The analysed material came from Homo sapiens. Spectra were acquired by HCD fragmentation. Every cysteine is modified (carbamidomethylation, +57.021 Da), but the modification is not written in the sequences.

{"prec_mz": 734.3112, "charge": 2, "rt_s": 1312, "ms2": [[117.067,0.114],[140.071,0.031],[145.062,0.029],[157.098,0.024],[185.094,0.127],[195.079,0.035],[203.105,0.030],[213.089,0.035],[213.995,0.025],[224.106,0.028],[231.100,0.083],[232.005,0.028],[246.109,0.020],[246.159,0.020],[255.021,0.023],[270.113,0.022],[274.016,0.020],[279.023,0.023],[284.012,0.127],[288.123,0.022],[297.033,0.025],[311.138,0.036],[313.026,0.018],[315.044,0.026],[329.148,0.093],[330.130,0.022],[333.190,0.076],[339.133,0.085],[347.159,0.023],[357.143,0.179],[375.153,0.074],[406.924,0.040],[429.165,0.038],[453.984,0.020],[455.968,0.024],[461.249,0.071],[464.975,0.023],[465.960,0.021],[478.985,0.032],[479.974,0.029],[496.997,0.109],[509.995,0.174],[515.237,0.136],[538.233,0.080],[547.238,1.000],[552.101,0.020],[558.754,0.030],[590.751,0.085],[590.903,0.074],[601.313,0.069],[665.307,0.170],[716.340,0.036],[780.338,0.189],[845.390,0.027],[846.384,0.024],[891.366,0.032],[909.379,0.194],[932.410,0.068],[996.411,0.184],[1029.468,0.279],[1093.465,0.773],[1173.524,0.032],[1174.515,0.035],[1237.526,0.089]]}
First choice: ETGSPSEDGM[Oxidation]QSAR, probability 99%
Mods: oxidation on M10
Formula: C55H90N18O27S
Theoretical neutral mass: 1466.5944 Da
Mass error: +9.2 ppm
Explained intensity: 79%
Backbone bonds with an ion: 10 of 13
Organism: Homo sapiens
Measured neutral mass: 1466.608 Da
Stretches of unproven order: E1-T2, G9-M10, A13-R14
Annotated peaks:
117.067: int(GS-CO)
145.062: int(GS)
157.098: int(SP-CO)
185.094: int(SP)
203.105: a2
213.089: b2-H2O
231.100: b2
246.109: int(TGS)
246.159: y2
270.113: b3-H2O
288.123: b3
329.148: int(GSPS)
333.190: y3
347.159: a4
357.143: b4-H2O
375.153: b4
429.165: int(PSED)
461.249: y4
515.237: y10-CH4SO(2+)
538.233: y10-H2O(2+)
547.238: y10(2+)
558.754: y11-CH4SO(2+)
590.751: y11(2+)
601.313: y6-CH4SO
665.307: y6
716.340: y7-CH4SO
780.338: y7
891.366: y8-H2O
909.379: y8
932.410: y9-CH4SO
996.411: y9
1029.468: y10-CH4SO
1093.465: y10
1173.524: y12-CH4SO
1237.526: y12